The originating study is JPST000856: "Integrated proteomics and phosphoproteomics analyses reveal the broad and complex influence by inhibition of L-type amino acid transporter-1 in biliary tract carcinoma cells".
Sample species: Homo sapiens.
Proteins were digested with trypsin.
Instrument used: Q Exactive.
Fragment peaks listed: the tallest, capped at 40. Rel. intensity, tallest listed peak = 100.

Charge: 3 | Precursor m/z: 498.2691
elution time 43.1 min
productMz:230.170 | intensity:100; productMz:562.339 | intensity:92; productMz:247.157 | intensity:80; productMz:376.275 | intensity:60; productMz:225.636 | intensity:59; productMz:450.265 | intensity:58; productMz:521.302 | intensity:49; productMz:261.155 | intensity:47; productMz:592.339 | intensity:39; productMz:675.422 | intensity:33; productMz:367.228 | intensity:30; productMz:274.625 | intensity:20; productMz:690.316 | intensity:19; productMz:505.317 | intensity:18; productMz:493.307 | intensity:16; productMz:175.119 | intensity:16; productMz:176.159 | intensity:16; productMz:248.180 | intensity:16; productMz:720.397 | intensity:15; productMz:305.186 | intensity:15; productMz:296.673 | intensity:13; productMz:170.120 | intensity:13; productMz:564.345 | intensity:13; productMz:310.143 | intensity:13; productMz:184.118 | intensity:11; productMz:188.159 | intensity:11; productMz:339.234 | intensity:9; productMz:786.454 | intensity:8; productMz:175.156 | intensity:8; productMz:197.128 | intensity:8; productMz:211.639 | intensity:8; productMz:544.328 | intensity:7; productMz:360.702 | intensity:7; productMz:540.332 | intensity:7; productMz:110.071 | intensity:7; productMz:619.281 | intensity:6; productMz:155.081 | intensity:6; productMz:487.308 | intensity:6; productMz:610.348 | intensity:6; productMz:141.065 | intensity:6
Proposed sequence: (tmt)-HT(ph)AAQLGEK(tmt) (prob. 0.99)
Elemental formula: C56[13C]8H108N15[15N]2O21P | Calculated mass: 1491.7852 Da | Precursor error: +0.2 ppm | Explained intensity: 75% | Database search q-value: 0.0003 | From protein: Solute carrier family 12 member 2 (SLC12A2, P55011) | Protein positions: 229-237 | Observed mass: 1491.785 Da
Ion assignments: 110.071 (imm H) | 184.118 (b1^2) | 225.636 (b2-98^2) | 230.170 (cleaved tag) | 261.155 (b3-98^2) | 274.625 (b2^2) | 296.673 (b4-98^2) | 310.143 (b3^2) | 339.234 (a1) | 360.702 (b5-98^2) | 367.228 (b1) | 376.275 (y1) | 450.265 (b2-98) | 487.308 (y2-18) | 505.317 (y2) | 521.302 (b3-98) | 544.328 (y3-18) | 562.339 (y3) | 592.339 (b4-98) | 619.281 (b3) | 675.422 (y4) | 690.316 (b4) | 720.397 (b5-98) | 786.454 (y5-17)